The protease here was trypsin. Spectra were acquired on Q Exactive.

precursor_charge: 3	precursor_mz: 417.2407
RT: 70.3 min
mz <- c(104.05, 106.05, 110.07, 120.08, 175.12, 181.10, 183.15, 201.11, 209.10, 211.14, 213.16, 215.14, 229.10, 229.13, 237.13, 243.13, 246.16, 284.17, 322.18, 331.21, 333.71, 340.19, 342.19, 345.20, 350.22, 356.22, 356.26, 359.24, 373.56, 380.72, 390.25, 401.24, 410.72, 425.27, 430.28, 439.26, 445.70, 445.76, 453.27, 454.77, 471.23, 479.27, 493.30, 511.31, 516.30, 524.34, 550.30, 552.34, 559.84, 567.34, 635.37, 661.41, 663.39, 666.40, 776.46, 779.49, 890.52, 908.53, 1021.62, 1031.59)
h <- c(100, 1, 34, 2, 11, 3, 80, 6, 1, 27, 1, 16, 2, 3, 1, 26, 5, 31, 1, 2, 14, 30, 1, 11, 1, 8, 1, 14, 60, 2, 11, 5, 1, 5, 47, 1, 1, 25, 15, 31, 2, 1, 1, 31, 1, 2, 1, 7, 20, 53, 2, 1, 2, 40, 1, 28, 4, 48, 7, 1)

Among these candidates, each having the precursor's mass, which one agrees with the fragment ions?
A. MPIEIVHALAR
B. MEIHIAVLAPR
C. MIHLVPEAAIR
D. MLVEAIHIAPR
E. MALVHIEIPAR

MPIEIVHALAR, labeled A.

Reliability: 0.99
Assigned peaks: y1 175.12, y2 246.16, y3 359.24, y4 430.28, y5 567.34, y5²⁺ 284.17, y6 666.40, y6²⁺ 333.71, y7 779.49, y7²⁺ 390.25, y8 908.53, y8²⁺ 454.77, y9 1021.62, y9²⁺ 511.31, y10²⁺ 559.84, y10³⁺ 373.56, b2 229.10, b3 342.19, b4 471.23, b7²⁺ 410.72, y2-NH3 229.13, y5-NH3 550.30, y8-H2O 890.52, y8-H2O²⁺ 445.76, a2 201.11, int. PI-CO 183.15, int. HA 209.10, int. PI 211.14, int. IV 213.16, int. IE-CO 215.14, int. VH 237.13, int. IE 243.13, int. PIE 340.19, int. IVH 350.22, int. IEI 356.22, int. PIEI 453.27, int. PIEIV 552.34, immonium M 104.05, immonium H 110.07